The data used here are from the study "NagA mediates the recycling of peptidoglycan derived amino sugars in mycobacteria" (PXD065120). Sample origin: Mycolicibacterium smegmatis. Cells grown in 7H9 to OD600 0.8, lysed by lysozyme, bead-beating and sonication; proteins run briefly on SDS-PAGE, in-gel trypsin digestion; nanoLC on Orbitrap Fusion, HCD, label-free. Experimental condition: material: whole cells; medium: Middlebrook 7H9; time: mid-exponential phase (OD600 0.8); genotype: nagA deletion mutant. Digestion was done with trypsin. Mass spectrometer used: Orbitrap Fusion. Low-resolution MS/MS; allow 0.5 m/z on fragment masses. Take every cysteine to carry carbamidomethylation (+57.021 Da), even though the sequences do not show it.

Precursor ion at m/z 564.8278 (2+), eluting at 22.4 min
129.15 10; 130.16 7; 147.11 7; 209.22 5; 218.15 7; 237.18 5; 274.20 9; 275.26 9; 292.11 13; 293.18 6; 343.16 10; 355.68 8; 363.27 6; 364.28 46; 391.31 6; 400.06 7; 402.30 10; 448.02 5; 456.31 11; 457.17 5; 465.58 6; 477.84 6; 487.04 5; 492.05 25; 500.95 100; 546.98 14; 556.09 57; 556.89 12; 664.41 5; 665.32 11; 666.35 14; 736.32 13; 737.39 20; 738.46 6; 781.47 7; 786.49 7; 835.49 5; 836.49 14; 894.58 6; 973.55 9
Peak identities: 129.15 [a1 or y1-H2O], 147.11 [y1], 218.15 [y2], 343.16 [b3], 364.28 [b6^2], 402.30 [y4], 456.31 [b8^2], 477.84 [y9-H2O^2], 487.04 [y9^2], 492.05 [b9^2], 556.09 [prec-H2O^2], 781.47 [b7-NH3], 786.49 [y7], 894.58 [b8-NH3]
ID: RADRIDALAK
Conf.: 99%
Elemental formula: C47H85N17O15
Calculated mass: 1127.6411 Da
Mass error: -0.1 ppm
Intensity explained: 40%
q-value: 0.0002
Species: Mycolicibacterium smegmatis
Neutral mass: 1127.641 Da
Order not shown by the fragments: A2-D3, R4-D6, A7-L8